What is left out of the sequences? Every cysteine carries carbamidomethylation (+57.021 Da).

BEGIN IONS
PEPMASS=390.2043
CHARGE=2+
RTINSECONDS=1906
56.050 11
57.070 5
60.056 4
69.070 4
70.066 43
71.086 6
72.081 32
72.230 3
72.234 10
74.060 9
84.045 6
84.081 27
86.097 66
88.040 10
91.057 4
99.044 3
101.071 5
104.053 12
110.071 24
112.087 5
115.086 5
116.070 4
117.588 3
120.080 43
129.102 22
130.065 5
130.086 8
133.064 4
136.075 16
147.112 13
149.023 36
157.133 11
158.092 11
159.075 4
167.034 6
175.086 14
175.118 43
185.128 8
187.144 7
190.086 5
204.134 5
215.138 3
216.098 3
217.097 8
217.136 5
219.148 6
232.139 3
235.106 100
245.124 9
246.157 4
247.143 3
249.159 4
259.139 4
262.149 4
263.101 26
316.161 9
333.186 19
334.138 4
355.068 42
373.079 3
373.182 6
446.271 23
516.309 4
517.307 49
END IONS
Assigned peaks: 175.118 y1 +R, 262.149 y2 +S, 333.186 y3 +A, 446.271 y4 +L, 517.307 y5 +A, 263.101 b2 +DF, 334.138 b3 +A, 158.092 y1-NH3, 245.124 y2-NH3, 316.161 y3-NH3, 88.040 a1, 235.106 a2, 157.133 int. AL-CO, 159.075 int. AS, 185.128 int. AL, 86.097 imm. L/I, 112.087 imm. R-NH3, 120.080 imm. F
What it could be:
1. DFALASR	confident, 99%
PTMs: none | Formula: C34H54N10O11 | Bond coverage: 5 of 6 | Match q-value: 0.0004 | Protein match: Putative Helicase (C-terminal) (NITMOv2_2415, A0A0K2GCZ6) | Location: 412-418 | Stretches of unproven order: D1-F2

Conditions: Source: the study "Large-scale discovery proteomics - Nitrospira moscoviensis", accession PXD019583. Material from Nitrospira moscoviensis was analysed. The sample: run type: fraction series; strain: M-1; genome: NZ_CP011801.1; material: cells; medium: NOB mineral salts medium with nitrite; setting: membrane bioreactor, steady state; extract: soluble protein fraction, high pH reversed-phase fractionated; fraction: high pH fraction 3. The digesting enzyme was trypsin. Note that the instrument was Q Exactive.